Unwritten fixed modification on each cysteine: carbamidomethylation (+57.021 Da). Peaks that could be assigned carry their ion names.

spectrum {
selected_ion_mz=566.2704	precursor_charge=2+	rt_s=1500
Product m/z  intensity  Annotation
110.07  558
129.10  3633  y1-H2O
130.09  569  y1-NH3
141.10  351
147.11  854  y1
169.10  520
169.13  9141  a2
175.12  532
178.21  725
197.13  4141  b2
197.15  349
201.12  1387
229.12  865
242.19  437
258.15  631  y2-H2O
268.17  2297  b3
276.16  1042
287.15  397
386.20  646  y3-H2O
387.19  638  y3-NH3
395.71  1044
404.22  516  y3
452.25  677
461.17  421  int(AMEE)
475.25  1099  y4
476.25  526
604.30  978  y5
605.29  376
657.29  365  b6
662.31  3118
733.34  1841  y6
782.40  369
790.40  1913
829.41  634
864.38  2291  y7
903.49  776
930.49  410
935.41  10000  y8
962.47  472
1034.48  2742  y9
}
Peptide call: PVAMEEAQEK (confidence 99%)
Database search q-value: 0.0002; Taxon: Homo sapiens

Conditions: The biological material was derived from Homo sapiens. Conditions of this sample: material: retinal pigment epithelium, organelle-enriched fraction; clinical group: early AMD (Minnesota Grading System stage 2). Digestion: trypsin. Mass spectrometer: Orbitrap Fusion Lumos.